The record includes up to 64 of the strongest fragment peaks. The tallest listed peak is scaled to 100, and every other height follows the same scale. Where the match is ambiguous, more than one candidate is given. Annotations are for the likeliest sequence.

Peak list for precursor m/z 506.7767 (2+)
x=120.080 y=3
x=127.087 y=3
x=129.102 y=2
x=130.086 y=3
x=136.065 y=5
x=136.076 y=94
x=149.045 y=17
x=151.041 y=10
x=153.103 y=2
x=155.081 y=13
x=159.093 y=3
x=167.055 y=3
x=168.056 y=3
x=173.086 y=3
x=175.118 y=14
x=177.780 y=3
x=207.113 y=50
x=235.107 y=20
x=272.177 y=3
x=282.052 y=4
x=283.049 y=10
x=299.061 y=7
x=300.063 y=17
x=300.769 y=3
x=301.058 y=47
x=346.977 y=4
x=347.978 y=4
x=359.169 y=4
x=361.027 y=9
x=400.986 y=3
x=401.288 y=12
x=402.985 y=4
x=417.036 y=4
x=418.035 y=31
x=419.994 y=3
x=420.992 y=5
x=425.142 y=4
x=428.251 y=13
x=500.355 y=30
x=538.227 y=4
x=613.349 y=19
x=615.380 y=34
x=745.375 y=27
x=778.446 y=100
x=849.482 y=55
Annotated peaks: 136.076 -> Y immonium, 175.118 -> y1, 207.113 -> a2, 235.107 -> b2, 401.288 -> y3, 500.355 -> y4, 615.380 -> y5, 778.446 -> y6, 849.482 -> y7
Ranked matches:
1) YAYDVLLR - firm, 99%
Modified residues: none
Molecular formula: C48H73N11O13
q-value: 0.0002
Precursor neutral mass: 1011.539 Da
Order not shown by the fragments: none

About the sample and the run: Organisms in this study: Spodoptera frugiperda and Trichoplusia ni. Sample details: strain: High Five; material: cells; extract: tryptic peptides, high pH reversed-phase prefractionated; method: MaxQuant Andromeda peak list, HCD FTMS. Digestion: trypsin. Fragments with a clear isotope pattern were recalculated as singly charged ions.